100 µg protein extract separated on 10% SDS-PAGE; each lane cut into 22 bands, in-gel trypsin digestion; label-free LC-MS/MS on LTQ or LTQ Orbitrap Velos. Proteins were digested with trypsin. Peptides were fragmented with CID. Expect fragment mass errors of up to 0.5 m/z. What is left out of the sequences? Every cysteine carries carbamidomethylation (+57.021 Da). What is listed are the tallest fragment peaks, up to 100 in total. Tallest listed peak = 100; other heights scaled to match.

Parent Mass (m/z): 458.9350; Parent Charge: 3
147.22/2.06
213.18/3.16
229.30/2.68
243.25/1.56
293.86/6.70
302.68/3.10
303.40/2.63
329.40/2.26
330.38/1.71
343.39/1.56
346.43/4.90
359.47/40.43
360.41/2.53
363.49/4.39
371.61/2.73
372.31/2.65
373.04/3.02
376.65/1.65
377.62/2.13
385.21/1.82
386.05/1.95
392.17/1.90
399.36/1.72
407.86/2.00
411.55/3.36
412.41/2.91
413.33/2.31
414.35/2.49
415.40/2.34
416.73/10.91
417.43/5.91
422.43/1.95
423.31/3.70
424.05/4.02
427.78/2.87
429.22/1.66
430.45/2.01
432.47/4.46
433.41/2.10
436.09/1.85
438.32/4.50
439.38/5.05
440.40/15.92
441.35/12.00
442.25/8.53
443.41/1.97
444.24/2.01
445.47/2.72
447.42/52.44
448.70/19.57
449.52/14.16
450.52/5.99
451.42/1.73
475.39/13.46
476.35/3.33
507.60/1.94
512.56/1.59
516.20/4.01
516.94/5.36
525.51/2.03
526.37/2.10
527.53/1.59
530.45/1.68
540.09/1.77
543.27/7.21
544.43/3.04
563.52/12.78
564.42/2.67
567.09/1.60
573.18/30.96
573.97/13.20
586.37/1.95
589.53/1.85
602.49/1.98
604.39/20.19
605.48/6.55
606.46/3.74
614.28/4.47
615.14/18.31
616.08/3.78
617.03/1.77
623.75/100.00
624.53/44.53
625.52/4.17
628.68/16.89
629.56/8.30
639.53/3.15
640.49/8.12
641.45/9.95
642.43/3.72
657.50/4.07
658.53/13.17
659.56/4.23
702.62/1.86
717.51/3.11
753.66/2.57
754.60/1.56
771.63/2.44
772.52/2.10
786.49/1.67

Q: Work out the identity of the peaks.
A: y1 (147.22), y6^2 (359.47), y5 (604.39), y5 13C (605.48), b10^2 or y10-H2O^2 (615.14), y10^2 (623.75), b5-H2O (640.49), b5 (658.53), b5 13C (659.56), y6 (717.51), b6 (771.63)

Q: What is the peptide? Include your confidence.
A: QLFRIIQMPTK (confidence 98%)

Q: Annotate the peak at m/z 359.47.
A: The peak at m/z 359.47 is assigned to y6^2, which represents the last 6 residues (IQMPTK), charge 2+.

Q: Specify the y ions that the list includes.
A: y1, y5, y6 and y10.

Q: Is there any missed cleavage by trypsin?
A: 1 (after R4).

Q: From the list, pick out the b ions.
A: b5 and b6.